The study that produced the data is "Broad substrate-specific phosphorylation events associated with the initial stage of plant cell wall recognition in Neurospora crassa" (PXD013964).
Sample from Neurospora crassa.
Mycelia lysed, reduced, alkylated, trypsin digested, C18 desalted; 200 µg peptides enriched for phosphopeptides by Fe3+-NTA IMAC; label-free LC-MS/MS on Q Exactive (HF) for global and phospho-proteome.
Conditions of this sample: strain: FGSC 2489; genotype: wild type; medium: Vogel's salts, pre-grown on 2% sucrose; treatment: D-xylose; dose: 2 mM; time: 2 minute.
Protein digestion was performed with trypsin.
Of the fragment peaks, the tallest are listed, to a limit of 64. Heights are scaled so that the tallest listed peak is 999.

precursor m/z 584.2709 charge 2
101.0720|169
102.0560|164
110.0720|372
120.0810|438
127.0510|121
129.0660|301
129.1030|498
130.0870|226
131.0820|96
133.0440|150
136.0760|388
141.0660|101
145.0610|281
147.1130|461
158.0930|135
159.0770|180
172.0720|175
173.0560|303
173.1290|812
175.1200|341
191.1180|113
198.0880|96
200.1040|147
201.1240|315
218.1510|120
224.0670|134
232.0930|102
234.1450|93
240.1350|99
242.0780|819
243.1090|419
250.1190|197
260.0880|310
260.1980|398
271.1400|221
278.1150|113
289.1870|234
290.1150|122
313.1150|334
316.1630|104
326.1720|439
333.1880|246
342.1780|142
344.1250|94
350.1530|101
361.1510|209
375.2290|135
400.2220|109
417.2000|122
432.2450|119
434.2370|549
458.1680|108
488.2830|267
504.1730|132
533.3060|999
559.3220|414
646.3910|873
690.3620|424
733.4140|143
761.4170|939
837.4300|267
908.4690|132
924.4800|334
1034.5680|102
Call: DGSAFMAAQAAK
Certainty: 0.90
Chemical formula: C49H78N14O17S
Precursor mass error: -10.1 ppm
Explained intensity: 38%
Backbone bonds with an ion: 9 of 11
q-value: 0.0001
Protein's organism: Neurospora crassa
Precursor neutral mass: 1166.527 Da
Stretches of unproven order: D1-G2, A8-Q9
Fragment annotation:
m/z 101.0720: imm Q
m/z 120.0810: imm F
m/z 129.1030: y1-H2O
m/z 130.0870: y1-NH3
m/z 145.0610: a2
m/z 147.1130: y1
m/z 173.0560: b2
m/z 201.1240: y2-NH3
m/z 218.1510: y2
m/z 232.0930: a3
m/z 242.0780: b3-H2O
m/z 260.0880: b3
m/z 271.1400: internal AAQ
m/z 289.1870: y3
m/z 313.1150: b4-H2O
m/z 342.1780: internal AAQA
m/z 350.1530: internal AFM
m/z 400.2220: y4-NH3
m/z 488.2830: y5
m/z 559.3220: y6
m/z 690.3620: y7
m/z 837.4300: y8
m/z 908.4690: y9